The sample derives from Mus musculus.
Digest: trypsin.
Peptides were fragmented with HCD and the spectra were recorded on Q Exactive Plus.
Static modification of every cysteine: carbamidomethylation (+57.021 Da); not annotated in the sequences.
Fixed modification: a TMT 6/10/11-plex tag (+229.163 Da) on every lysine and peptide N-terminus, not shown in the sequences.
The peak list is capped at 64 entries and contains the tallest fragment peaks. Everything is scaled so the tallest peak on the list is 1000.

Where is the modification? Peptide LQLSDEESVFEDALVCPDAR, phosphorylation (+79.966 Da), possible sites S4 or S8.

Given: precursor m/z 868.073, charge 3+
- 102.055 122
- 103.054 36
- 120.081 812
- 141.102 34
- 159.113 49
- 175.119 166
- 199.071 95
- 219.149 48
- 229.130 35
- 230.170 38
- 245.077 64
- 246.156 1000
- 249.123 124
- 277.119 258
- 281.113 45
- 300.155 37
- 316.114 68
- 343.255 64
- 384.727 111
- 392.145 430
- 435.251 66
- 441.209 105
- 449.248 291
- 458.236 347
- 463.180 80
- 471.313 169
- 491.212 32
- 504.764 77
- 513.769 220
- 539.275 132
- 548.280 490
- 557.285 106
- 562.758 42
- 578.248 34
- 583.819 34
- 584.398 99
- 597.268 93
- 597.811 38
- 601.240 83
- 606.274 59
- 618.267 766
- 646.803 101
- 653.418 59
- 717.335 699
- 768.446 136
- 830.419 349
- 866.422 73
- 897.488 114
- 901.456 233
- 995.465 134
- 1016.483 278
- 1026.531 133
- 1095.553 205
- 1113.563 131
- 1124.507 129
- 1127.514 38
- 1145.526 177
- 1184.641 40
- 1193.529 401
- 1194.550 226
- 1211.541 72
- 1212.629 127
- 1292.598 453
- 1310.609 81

b5 at 866.422, b6 at 995.465 and b7 at 1124.507 can be explained by S4 but not by S8. The peptide is LQLS(+79.97)DEESVFEDALVCPDAR, with the modification on S4.

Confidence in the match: 0.99
Ions assigned:
175.119: y1
246.156: y2
458.236: y4
618.267: y5
717.335: y6
830.419: y7
901.456: y8
1016.483: y9
1145.526: y10
1292.598: y11
646.803: y11++
343.255: b1
471.313: b2
584.398: b3
866.422: b5
995.465: b6
1124.507: b7
1211.541: b8
1310.609: b9
229.130: y2-NH3
441.209: y4-NH3
601.240: y5-NH3
1127.514: y10-H2O
653.418: b4-H3PO4
768.446: b5-H3PO4
897.488: b6-H3PO4
1026.531: b7-H3PO4
1113.563: b8-H3PO4
1193.529: b8-H2O
1212.629: b9-H3PO4
245.077: internal DE
249.123: internal FE-CO
277.119: internal FE
300.155: internal DAL
316.114: internal EDA
392.145: internal FED
463.180: internal FEDA
491.212: internal VFED
102.055: imm E
120.081: imm F
230.170: intact tag